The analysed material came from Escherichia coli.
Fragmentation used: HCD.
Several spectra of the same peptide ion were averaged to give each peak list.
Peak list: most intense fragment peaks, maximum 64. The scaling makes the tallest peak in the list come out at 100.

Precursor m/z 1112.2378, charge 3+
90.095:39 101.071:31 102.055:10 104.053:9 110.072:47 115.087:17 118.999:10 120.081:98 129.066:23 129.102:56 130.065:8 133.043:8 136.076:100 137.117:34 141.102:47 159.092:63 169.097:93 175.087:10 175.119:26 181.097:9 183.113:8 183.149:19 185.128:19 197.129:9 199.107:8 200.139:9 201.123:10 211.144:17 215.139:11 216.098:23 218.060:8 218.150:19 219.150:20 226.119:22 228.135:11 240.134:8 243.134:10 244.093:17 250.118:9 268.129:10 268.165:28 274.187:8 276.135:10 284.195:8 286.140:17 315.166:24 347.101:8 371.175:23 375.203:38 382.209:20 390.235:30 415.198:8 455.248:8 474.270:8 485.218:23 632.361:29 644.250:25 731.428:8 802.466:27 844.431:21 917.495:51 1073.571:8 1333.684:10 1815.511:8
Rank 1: VFQVAKENNFALPAVNCVGTDSIN(deam)AVLETAAK
Confidence: 0.90
Mods: deamidation on N24
Formula: C147H236N38O48S
Calculated mass: 3333.6915 Da
Source protein: Fructose-bisphosphate aldolase class 2 (fbaA, P0AB71)
Position in protein: 21-52
Organism: Escherichia coli
Order taken from the database: V1-Q3, A5-G19, T20-I23, N24-A25, L27-E28, T29-A30, A31-K32
Peak assignments:
* 120.081 = Imm-F
* 129.102 = y1-H2O
* 917.495 = y9
* 375.203 = b3
* 101.071 = Imm-Q
* 390.235 = y4
* 632.361 = y6
* 268.165 = int(PAV)
* 485.218 = int(PAVNC)
* 219.150 = a2
* 382.209 = int(PAVN)
* 218.150 = y2
* 286.140 = int(N(deam)AV)
* 201.123 = y2-NH3
* 1333.684 = y13
* 102.055 = Imm-E
* 200.139 = y2-H2O
* 731.428 = y7
* 284.195 = int(AVL)
* 474.270 = b4